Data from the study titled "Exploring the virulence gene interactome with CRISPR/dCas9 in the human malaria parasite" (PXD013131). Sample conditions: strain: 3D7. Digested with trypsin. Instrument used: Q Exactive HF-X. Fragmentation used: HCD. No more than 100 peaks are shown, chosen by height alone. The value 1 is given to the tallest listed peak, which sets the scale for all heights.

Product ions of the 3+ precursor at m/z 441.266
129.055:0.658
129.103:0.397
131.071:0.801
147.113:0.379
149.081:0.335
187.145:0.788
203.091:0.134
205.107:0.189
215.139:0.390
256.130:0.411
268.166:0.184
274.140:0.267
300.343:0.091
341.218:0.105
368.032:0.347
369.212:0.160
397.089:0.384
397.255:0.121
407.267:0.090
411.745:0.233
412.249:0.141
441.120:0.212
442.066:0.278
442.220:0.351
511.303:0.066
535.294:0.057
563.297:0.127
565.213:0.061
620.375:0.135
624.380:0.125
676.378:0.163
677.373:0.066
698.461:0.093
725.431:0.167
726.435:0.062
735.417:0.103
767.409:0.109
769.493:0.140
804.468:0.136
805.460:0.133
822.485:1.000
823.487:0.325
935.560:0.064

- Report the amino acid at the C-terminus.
  Lysine, i.e. K.

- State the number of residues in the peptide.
  12 residues.

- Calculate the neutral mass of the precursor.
  In daltons, 1320.776, from (m/z − 1.00728) × 3.

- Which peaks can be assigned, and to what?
  y1+ +K = 147.113, y3+ +HL = 397.255, y4+ +N = 511.303, y5+ +I = 624.380, y6+ +T = 725.431, y7+ +P = 822.485, y7++ = 411.745, y8+ +L = 935.560, b2+ +IT = 215.139, y1-H2O+ = 129.103, y7-H2O+ = 804.468, y7-NH3+ = 805.460, b3-H2O+ = 268.166, b4-H2O+ = 369.212, a2+ = 187.145, int(TAT-H2O) = 256.130, int(TAT) = 274.140, int(PTINH) = 563.297, int(PTINHL) = 676.378, y7++ 13C = 412.249, y6+ 13C = 726.435, y7+ 13C = 823.487

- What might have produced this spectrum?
  ITATLPTINHLK
Est. probability: 99%